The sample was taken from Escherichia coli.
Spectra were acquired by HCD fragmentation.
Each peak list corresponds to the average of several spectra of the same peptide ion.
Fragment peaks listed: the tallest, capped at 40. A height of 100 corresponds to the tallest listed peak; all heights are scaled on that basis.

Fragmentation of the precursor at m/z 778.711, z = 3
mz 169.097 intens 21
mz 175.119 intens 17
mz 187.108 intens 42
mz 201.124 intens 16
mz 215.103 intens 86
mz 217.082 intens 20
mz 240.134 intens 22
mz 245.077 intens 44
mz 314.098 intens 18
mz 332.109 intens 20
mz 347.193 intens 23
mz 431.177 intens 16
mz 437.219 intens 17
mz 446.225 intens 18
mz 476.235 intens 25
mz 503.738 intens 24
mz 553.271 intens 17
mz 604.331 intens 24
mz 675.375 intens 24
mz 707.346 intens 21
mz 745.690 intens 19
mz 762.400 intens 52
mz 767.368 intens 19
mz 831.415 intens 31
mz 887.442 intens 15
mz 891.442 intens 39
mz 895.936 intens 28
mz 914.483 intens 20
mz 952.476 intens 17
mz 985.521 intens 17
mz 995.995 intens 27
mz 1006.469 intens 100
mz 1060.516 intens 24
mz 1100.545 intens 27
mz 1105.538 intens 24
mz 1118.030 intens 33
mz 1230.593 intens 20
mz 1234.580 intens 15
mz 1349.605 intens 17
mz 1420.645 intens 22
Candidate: VDESLEKLADEVDESAKEAEK, probability 99%
Modifications: none
Chemical formula: C97H160N24O42
Monoisotopic mass: 2333.1122 Da
Species: Escherichia coli
Stretches of unproven order: S15-A16, A19-K21
Matched peaks: y9 1006.469; b2 215.103; y7 762.400; internal DE 245.077; a2 187.108; y8 891.442; y20++ 1118.030; y15++ 831.415; y16++ 895.936; b10 1100.545; y18++ 995.995; y4 476.235; y10 1105.538; y5 604.331; y19++ 1060.516; y9++ 503.738; y3 347.193; y13 1420.645; y19+++ 707.346; b8 914.483; internal ES 217.082; internal DES 332.109; y14++ 767.368; y20+++ 745.690; y8++ 446.225; internal DES-H2O 314.098; b9 985.521; y8-H2O++ 437.219; y12 1349.605; y10++ 553.271; y17++ 952.476; b4 431.177; internal SL 201.124; y11 1234.580